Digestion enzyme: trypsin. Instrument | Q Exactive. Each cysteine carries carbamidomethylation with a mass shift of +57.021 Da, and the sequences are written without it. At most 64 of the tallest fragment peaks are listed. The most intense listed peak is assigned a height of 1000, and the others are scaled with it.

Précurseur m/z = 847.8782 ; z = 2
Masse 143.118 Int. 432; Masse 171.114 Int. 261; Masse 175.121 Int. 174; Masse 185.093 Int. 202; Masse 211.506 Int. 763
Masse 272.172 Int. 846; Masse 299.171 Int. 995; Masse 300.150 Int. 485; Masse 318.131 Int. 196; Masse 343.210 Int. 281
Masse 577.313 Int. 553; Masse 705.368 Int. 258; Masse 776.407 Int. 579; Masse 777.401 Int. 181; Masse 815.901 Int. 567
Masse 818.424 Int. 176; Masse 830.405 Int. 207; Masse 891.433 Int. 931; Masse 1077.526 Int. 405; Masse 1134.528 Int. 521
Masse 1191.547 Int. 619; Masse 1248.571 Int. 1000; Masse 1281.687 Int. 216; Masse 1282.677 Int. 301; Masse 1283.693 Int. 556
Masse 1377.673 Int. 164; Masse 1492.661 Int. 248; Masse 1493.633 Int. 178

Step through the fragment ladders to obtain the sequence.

The precursor sits at m/z 847.8782 with charge 2+, so the neutral mass is 1693.742 Da.

Reading the y ions from the C-terminus, with water plus a proton (19.018) as the start:
y1 175.121: +156.103 = R
y2 272.172: +97.051 = P
y3 343.210: +71.038 = A
y5 577.313: +234.103 = a gap that could be A + Y, or F + S, or H + P
y6 705.368: +128.055 = Q
y7 776.407: +71.039 = A
y8 891.433: +115.026 = D
y9 1077.526: +186.093 = W
y10 1134.528: +57.002 = G
y11 1191.547: +57.019 = G
y12 1248.571: +57.024 = G
Delta (MH+ - last y): 446.18 = a stretch of undetermined residues

These steps get as far as [446.18]GGGWDAQ[234.103]APR, leaving the gaps open.

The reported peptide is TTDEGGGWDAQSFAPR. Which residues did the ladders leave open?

446.18 = TTDE (calculated 446.165)
234.103 = SF (calculated 234.100)
Peptide mass: 1693.733 Da (calculated).

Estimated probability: 99%
Peak annotations: 175.121 is y1+, 272.172 is y2+, 343.210 is y3+, 577.313 is y5+, 705.368 is y6+, 776.407 is y7+, 891.433 is y8+, 1077.526 is y9+, 1134.528 is y10+, 1191.547 is y11+, 1248.571 is y12+, 1492.661 is y14+, 318.131 is b3+, 185.093 is b2-H2O+